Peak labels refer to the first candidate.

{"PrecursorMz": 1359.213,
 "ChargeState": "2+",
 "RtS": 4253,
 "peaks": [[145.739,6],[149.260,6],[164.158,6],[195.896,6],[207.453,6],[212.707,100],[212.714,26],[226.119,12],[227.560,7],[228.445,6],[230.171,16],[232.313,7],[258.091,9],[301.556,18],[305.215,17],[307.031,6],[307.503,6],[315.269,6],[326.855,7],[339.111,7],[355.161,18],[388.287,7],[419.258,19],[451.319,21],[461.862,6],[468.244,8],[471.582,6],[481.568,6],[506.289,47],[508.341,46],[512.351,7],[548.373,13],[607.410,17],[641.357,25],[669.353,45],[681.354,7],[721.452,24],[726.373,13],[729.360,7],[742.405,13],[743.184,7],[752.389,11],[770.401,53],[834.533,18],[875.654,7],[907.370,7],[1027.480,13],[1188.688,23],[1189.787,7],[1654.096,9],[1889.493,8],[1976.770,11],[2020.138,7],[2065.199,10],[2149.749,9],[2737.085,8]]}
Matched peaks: 451.32 is y1 +K(+304.21); 508.34 is y2 +G; 607.41 is y3 +V; 721.45 is y4 +N; 834.53 is y5 +L; 1188.69 is y8 +PQE; 419.26 is b1 +(+304.21)-N; 506.29 is b2 +S; 669.35 is b3 +Y; 770.40 is b4 +T; 1027.48 is b6 +PC(+57.02); 752.39 is b4-18; 641.36 is a3; 742.41 is a4; 226.12 is int. PQ; 258.09 is int. PC(+57.02); 355.16 is int. PQE; 468.24 is int. PQEL; 681.35 is int. PQELNV; 305.22 is cleaved tag
Proposed peptides:
1) (+304.21)-NSYTPC(+57.02)LNQFPQELNVGK(+304.21), 99%
Molecular formula: C108[13C]14H191N27[15N]4O36S
Calculated mass: 2716.4140 Da
Cleavages seen: 11 of 17
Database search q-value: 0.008
Protein match: Protein unc-13 homolog A (Unc13a, Q62768)
Position in protein: 1077-1094
Protein's organism: Rattus norvegicus
Neutral mass: 2716.411 Da
Stretches of unproven order: P5-C6, L7-F10, P11-E13

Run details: The sample originates from Rattus norvegicus. Sample details: material: whole brain. The peptides result from digestion with trypsin. Setup: Orbitrap Fusion, HCD.